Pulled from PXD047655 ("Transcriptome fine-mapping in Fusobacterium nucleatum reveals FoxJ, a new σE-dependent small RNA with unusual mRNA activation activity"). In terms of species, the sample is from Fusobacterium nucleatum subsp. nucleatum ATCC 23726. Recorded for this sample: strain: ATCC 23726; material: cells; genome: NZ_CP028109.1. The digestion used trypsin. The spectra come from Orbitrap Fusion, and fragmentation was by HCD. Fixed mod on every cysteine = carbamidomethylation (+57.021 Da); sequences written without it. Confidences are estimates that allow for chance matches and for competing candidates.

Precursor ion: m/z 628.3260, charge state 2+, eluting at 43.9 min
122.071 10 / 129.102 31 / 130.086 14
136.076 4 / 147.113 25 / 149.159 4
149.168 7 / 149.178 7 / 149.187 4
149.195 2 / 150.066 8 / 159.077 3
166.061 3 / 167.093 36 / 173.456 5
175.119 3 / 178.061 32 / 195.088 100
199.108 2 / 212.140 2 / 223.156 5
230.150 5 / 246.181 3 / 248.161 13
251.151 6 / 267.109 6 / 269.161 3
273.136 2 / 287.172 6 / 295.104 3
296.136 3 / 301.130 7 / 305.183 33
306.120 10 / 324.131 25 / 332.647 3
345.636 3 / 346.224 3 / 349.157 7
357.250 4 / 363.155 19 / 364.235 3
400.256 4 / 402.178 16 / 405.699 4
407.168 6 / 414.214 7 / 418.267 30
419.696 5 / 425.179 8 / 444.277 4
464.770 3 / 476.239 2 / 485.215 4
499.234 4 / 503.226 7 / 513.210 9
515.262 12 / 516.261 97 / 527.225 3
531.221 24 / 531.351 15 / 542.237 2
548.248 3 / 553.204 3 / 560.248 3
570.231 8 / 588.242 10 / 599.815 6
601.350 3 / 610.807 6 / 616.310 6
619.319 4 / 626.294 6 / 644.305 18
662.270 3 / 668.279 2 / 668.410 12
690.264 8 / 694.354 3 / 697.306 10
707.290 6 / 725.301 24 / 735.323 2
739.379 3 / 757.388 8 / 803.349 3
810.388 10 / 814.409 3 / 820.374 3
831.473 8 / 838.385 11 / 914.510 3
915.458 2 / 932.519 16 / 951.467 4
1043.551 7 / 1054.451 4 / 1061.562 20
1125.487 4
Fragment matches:
y1+: 147.11
y2+: 248.16
y3+: 305.18
y4+: 418.27
y5+: 531.35
y6+: 668.41
y7+: 831.47
y8+: 932.52
y9+: 1061.56
y10++: 599.82
b2+: 195.09
b3+: 324.13
b4+: 425.18
b5+: 588.24
b6+: 725.30
b6++: 363.16
b7+: 838.39
b7++: 419.70
b8+: 951.47
b8++: 476.24
y1-H2O+: 129.10
y1-NH3+: 130.09
y2-H2O+: 230.15
y3-H2O+: 287.17
y4-H2O+: 400.26
y8-H2O+: 914.51
y9-H2O+: 1043.55
b3-H2O+: 306.12
b4-H2O+: 407.17
b5-H2O+: 570.23
b6-H2O+: 707.29
b7-H2O+: 820.37
a2+: 167.09
a3+: 296.14
a5+: 560.25
a6+: 697.31
a7+: 810.39
parent-H2O++: 619.32
int. GT: 159.08
int. HI-CO: 223.16
int. HI: 251.15
int. HE: 267.11
int. YH-CO: 273.14
int. YH: 301.13
int. HII: 364.24
int. TYH: 402.18
int. YHI: 414.21
int. TYHI: 515.26
int. HETY: 531.22
Y immonium: 136.08
Proposed peptides:
* GHETYHIIGTK: firm, 99%
Modified residues: none
Error: +1.4 ppm
Share of listed intensity explained: 65%
Cleavages seen: 10 of 10
Organism: Fusobacterium nucleatum
Precursor neutral mass: 1254.637 Da